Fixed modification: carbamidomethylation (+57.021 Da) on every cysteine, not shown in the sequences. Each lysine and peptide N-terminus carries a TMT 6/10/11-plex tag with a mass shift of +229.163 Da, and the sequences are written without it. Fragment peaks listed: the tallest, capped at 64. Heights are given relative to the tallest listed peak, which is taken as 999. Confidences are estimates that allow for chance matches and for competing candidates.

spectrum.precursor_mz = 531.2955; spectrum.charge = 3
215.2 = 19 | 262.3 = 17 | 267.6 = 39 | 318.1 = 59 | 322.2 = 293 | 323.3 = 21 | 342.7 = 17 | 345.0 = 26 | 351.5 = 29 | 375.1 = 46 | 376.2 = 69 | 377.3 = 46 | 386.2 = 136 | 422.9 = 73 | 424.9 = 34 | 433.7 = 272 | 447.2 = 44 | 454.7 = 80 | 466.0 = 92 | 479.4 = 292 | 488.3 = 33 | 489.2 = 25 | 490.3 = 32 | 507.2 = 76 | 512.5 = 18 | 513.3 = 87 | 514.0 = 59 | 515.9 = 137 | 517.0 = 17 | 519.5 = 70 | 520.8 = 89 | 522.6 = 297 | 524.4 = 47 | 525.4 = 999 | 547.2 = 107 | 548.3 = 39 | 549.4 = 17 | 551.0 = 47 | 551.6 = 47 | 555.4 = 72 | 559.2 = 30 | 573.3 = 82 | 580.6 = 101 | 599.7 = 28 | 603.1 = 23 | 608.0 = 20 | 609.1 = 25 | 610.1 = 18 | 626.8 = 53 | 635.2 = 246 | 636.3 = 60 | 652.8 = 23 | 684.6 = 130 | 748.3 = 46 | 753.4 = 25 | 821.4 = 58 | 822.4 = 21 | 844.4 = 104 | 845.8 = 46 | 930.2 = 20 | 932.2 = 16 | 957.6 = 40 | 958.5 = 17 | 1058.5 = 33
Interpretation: ILVECLTPDFR 0.99
Share of listed intensity explained: 49%
Backbone bonds with an ion: 6 of 10
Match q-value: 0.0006
Measured neutral mass: 1590.865 Da
Ion assignments: y2 (322.2); y4 2+ (267.6); y5 (635.2); y5 2+ (318.1); y6 (748.3); y7 2+ (454.7); b3 (555.4); b5 (844.4); b5 2+ (422.9); b6 (957.6); b6 2+ (479.4); b7 (1058.5); b7-H2O 2+ (520.8); b9-H2O 2+ (626.8); p-H2O 3+ (525.4); y5 isotope (636.3); b6 isotope (958.5)

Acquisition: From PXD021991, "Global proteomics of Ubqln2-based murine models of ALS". The study's record names Homo sapiens and Mus musculus. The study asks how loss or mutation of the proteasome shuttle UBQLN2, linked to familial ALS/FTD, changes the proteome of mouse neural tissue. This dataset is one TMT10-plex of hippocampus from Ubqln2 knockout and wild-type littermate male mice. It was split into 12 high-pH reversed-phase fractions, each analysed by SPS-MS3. Recorded for this sample: material: hippocampus; tmt channels: Ubqln2 knockout and wild type littermates mixed; method: TMT10-plex SPS-MS3, Orbitrap Fusion; fraction: 2. The peptides result from digestion with trypsin. For these spectra the fragmentation method was CID. The fragment scans are low resolution (about ±0.5 m/z).